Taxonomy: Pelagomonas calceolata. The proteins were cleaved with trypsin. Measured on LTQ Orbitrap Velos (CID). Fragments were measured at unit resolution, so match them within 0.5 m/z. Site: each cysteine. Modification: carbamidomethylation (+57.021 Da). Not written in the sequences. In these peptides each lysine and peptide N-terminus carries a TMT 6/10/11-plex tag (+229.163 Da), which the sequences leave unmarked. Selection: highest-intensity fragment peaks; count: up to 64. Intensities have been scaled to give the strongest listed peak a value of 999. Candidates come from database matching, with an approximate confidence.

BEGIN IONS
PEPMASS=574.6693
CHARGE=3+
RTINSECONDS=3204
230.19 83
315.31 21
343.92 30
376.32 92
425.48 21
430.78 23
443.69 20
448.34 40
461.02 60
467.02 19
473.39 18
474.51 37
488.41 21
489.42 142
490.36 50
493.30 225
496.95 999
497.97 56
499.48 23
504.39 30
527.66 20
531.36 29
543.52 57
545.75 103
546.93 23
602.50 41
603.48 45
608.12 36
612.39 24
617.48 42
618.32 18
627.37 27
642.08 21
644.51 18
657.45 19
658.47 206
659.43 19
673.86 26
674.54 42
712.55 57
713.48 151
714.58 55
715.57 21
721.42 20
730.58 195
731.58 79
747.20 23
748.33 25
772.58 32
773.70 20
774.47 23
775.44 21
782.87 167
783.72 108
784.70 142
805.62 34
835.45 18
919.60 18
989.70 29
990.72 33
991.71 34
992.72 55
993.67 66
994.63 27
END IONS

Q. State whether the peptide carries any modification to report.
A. No modifications to list.

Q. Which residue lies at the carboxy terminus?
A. Lysine, K.

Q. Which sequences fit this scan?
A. GGRETFDQILK
ID confidence: 99%

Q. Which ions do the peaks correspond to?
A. 376.32 y1, 489.42 y2, 490.36 y2 M+1, 496.95 b7(2+) or y6(2+), 602.50 y3, 617.48 b9(2+), 713.48 b5-NH3 or y4-NH3, 730.58 y4, 731.58 y4 M+1, 992.72 y6

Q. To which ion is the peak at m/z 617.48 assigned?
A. m/z 617.48 = b9(2+); the first 9 residues (GGRETFDQI), charge 2+.

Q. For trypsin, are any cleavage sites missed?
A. missed=1; after R3.

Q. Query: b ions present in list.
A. b9.

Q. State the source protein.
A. Aminopeptidase (PCAL00307_LOCUS4030, A0A7S3ZN56), residues 732 to 742.